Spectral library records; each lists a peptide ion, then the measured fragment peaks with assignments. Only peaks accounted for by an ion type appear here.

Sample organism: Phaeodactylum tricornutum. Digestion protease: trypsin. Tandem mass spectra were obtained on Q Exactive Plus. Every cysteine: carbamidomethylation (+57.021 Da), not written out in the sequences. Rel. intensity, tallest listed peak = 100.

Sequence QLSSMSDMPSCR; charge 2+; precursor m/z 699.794
101.071 ... 39 "a_1"
104.053 ... 13 "imm M"
133.042 ... 9 "imm C(cam)"
158.092 ... 10 "y_1-NH3"
175.118 ... 49 "y_1"
183.112 ... 14 "internal LS-H2O"
185.091 ... 10 "internal PS"
201.122 ... 9 "internal LS"
214.154 ... 77 "a_2"
224.138 ... 27 "b_2-H2O"
225.122 ... 20 "b_2-NH3"
242.149 ... 32 "b_2"
301.185 ... 10 "a_3"
311.170 ... 14 "b_3-H2O"
312.154 ... 15 "b_3-NH3"
329.180 ... 12 "b_3"
399.190 ... 11 "b_4-NH3"
502.205 ... 26 "y_4-NH3"
519.232 ... 79 "y_4"
650.271 ... 100 "y_5"
731.301 ... 11 "b_7-H2O"
765.298 ... 23 "y_6"
852.324 ... 57 "y_7"
1070.402 ... 22 "y_9"
1157.433 ... 87 "y_10"
Confidence in the match: 99%

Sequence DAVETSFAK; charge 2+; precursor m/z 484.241
147.112 ... 53 "y_1"
159.075 ... 100 "a_2"
187.070 ... 69 "b_2"
200.138 ... 22 "y_2-H2O"
201.122 ... 32 "y_2-NH3"
218.149 ... 32 "y_2"
258.144 ... 11 "a_3"
286.139 ... 13 "b_3"
365.216 ... 13 "y_3"
452.249 ... 15 "y_4"
553.294 ... 65 "y_5"
664.328 ... 31 "y_6-H2O"
682.337 ... 100 "y_6"
781.402 ... 49 "y_7"
Confidence in the match: 99%

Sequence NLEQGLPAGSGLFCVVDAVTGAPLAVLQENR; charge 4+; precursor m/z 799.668
226.118 ... 6 "internal PAG"
228.134 ... 20 "b_2"
230.113 ... 17 "internal TGA"
232.110 ... 7 "internal CV-CO"
240.134 ... 5 "internal SGL-H2O"
243.133 ... 17 "internal LE"
254.149 ... 6 "internal AVT-H2O"
258.110 ... 5 "internal EQ"
258.143 ... 4 "internal SGL"
260.105 ... 8 "internal CV"
272.160 ... 8 "internal AVT"
282.180 ... 17 "internal LPA"
286.138 ... 8 "internal VDA"
289.162 ... 7 "y_2"
339.204 ... 5 "internal GLPA"
357.176 ... 16 "b_3"
381.250 ... 8 "internal PLAV"
418.199 ... 5 "y_3"
494.331 ... 6 "internal PLAVL"
520.297 ... 32 "y_9 2+"
546.259 ... 25 "y_4"
627.343 ... 9 "a_6"
637.330 ... 9 "b_6-H2O"
638.308 ... 17 "b_6-NH3"
655.337 ... 42 "b_6"
659.347 ... 36 "y_5"
758.411 ... 27 "y_6"
829.450 ... 37 "y_7"
942.535 ... 8 "y_8"
1024.501 ... 8 "b_11"
1025.506 ... 8 "b_11 M+1"
1039.591 ... 100 "y_9"
1110.621 ... 9 "y_10"
1120.576 ... 5 "b_12-NH3"
1167.645 ... 23 "y_11"
1268.679 ... 32 "y_12"
Confidence in the match: 99%